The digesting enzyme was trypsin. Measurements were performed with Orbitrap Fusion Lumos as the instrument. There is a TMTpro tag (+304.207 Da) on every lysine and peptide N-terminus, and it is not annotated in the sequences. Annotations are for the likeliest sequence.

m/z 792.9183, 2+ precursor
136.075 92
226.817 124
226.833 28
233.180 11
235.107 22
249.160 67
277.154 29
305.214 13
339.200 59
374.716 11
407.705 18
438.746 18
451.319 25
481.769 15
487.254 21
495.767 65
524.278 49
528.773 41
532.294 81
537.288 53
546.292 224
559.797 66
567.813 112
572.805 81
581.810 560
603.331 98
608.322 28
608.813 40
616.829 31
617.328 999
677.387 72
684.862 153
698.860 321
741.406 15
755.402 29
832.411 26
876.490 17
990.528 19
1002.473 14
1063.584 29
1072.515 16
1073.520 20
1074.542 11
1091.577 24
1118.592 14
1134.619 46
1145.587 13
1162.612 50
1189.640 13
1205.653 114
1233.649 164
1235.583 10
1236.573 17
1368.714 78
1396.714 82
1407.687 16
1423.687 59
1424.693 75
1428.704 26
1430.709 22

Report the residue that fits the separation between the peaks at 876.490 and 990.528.
The difference is 114.038, which corresponds to asparagine (N), residue mass 114.043.

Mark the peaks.
m/z 677.387: b3 +RTD
m/z 876.490: b5 +AQ
m/z 990.528: b6 +N
m/z 495.767: b6++
m/z 1091.577: b7 +T
m/z 546.292: b7++
m/z 1162.612: b8 +A
m/z 581.810: b8++
m/z 1233.649: b9 +A
m/z 617.328: b9++
m/z 1396.714: b10 +Y
m/z 698.860: b10++
m/z 755.402: b11++ +I
m/z 487.254: b6-NH3++
m/z 1074.542: b7-NH3
m/z 537.288: b7-H2O++
m/z 1145.587: b8-NH3
m/z 572.805: b8-H2O++
m/z 608.322: b9-H2O++
m/z 608.813: b9-NH3++
m/z 1063.584: a7
m/z 1134.619: a8
m/z 1205.653: a9
m/z 1368.714: a10
m/z 235.107: internal-AY
m/z 249.160: internal-YI-CO
m/z 277.154: internal-YI
m/z 136.075: immonium Y
m/z 305.214: intact tag

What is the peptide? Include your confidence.
1) RTDAQNTAAYIG	secure, 99%

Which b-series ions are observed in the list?
b3, b5, b6, b7, b8, b9, b10 and b11.

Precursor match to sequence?
Since the calculated m/z is 792.9187, the error works out to -0.5 ppm.

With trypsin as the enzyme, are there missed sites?
Total missed: 1 (after R1).

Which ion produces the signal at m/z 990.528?
For m/z 990.528, the assignment is b6: the first 6 residues (RTDAQN), charge 1+.